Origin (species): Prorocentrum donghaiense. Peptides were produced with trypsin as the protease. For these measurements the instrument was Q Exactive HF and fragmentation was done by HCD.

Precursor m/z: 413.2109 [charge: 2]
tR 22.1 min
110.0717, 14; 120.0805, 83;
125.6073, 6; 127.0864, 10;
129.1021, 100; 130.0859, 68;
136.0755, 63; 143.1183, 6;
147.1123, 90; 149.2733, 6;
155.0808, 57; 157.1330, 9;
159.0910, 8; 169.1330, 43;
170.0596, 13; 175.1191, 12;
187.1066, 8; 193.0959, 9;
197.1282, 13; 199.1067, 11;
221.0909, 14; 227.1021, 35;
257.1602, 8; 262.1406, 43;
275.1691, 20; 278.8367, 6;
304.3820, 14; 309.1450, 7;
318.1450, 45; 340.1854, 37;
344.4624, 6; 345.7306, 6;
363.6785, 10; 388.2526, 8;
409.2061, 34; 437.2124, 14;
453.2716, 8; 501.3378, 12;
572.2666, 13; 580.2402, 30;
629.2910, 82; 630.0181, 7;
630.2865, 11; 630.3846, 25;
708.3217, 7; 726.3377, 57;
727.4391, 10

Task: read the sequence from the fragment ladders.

With a charge of 2+, the precursor at m/z 413.2109 amounts to 824.407 Da as a neutral molecule.

Reading the y ions from the C-terminus, with water plus a proton (19.018) as the start:
y1 147.1123: +128.0945 = K
y2 262.1406: +115.0283 = D
y3 409.2061: +147.0655 = F
y4 572.2666: +163.0605 = Y
y5 629.2910: +57.0244 = G
y6 726.3377: +97.0467 = P
Step from the final y ion to the whole peptide (MH+): 99.08 = V

The assignment is VPGYFDK, and calculation gives its mass as 824.407 Da.

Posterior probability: 99%
Fragment matches:
y1: 147.1123
y2: 262.1406
y3: 409.2061
y4: 572.2666
y5: 629.2910
y6: 726.3377
y6++: 363.6785
b2: 197.1282
y1-H2O: 129.1021
y1-NH3: 130.0859
y6-H2O: 708.3217
a2: 169.1330
internal-PG-CO: 127.0864
internal-PG: 155.0808
internal-GY-CO: 193.0959
internal-GY: 221.0909
internal-PGY: 318.1450
internal-PGYFD: 580.2402
Imm-F: 120.0805
Imm-Y: 136.0755